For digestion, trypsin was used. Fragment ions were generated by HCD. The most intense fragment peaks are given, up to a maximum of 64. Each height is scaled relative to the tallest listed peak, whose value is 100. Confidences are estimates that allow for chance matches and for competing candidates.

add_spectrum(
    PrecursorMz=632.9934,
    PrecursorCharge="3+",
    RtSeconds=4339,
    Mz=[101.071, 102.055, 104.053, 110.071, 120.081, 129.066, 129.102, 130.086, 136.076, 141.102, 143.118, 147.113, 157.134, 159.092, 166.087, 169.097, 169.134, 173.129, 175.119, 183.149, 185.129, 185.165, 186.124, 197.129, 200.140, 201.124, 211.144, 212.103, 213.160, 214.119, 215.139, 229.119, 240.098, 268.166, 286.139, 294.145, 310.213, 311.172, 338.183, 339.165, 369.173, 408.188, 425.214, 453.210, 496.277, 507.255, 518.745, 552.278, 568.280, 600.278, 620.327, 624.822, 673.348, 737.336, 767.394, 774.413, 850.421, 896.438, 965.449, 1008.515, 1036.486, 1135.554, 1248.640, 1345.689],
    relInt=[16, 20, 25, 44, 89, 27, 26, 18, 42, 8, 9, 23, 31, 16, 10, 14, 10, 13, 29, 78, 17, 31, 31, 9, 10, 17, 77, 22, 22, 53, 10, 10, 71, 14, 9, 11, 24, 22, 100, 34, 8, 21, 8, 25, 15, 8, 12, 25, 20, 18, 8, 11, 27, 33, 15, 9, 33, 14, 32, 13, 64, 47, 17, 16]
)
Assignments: 338.18: y2+, 120.08: imm F, 183.15: int(PL-CO), 211.14: int(PL), 240.10: b2+, 1036.49: y8+, 214.12: int(VN), 1135.55: y9+, 110.07: imm H, 136.08: imm Y, 339.17: b3+, 850.42: y6+, 737.34: y5+, 965.45: y7+, 185.17: int(LV-CO), 186.12: int(VN-CO), 175.12: y1+, 673.35: y11++, 453.21: b4+, 552.28: b5+, 310.21: int(VPL), 311.17: a3+, 213.16: int(LV), 212.10: a2+, 568.28: y9++, 600.28: y4+, 1248.64: y10+, 201.12: int(DI-CO), 1345.69: y11+, 101.07: imm Q, 496.28: int(PLVAD), 518.75: y8++, 624.82: y10++, 169.13: int(VP-CO), 229.12: int(DI), 286.14: int(VAD), 197.13: int(VP), 369.17: y5++, 425.21: a4+
Best candidate: (pyro)-QQVNVPLVADIHFDYR, probability 0.99
Modifications: cyclisation to pyroglutamate on the N-terminus | Formula: C87H129N23O25 | Precursor error: +2.8 ppm | Share of listed intensity explained: 76% | Stretches of unproven order: Q1-Q2, F13-D14